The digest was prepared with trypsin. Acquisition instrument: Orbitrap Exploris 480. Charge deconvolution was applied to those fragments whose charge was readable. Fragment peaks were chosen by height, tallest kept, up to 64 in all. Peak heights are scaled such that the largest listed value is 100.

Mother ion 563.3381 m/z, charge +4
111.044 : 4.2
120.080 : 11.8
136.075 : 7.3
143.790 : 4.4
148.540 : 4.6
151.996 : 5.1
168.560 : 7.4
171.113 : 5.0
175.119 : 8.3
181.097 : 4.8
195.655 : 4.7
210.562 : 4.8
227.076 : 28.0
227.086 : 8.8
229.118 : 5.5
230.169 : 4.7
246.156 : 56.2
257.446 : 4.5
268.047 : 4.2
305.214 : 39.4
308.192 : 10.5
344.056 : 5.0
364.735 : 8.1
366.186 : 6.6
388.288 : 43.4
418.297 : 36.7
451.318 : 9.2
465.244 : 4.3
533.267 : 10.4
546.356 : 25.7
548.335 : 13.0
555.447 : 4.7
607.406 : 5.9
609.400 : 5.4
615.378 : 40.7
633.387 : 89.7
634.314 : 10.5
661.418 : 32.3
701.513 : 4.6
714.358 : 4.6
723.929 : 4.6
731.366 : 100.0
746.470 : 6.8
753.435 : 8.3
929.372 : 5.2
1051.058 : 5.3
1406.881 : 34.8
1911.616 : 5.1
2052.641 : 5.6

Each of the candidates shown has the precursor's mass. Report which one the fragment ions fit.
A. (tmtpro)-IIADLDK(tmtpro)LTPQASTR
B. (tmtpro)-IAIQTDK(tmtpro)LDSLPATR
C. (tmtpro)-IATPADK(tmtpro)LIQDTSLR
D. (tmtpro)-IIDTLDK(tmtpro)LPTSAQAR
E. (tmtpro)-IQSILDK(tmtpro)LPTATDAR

Chosen: E ((tmtpro)-IQSILDK(tmtpro)LPTATDAR). Matched ions (b and y): 2 for A, 3 for B, 2 for C, 3 for D and 12 for E.

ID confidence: near certain, 99%
Assignments:
175.119 y1
181.097 y3(2+)
229.118 int LD
246.156 y2
305.214 tag ion
366.186 y7(2+)
418.297 b1
533.267 y5
546.356 b2
548.335 int DK(tmtpro)
615.378 b3-H2O
633.387 b3
634.314 y6
661.418 int LDK(tmtpro)
731.366 y7
746.470 b4
1406.881 b7